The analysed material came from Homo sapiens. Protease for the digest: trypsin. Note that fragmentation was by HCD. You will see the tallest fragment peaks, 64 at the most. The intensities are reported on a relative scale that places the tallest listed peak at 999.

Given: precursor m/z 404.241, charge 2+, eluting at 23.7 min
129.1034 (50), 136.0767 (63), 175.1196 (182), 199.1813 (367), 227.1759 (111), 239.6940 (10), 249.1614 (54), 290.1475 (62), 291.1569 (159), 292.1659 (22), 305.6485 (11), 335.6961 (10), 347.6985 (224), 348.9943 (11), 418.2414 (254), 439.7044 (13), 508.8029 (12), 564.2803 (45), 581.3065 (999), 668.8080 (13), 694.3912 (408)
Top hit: ILYKDR, weak; else LIYKDR, weak
Leucine and isoleucine cannot be told apart here.
Precursor neutral mass: 806.467 Da
Peak labels (top candidate):
m/z 136.0767: imm. Y
m/z 175.1196: y1
m/z 199.1813: a2
m/z 227.1759: b2
m/z 290.1475: y2
m/z 291.1569: y4^2
m/z 292.1659: internal-YK
m/z 347.6985: y5^2
m/z 418.2414: y3
m/z 564.2803: y4-NH3
m/z 581.3065: y4
m/z 694.3912: y5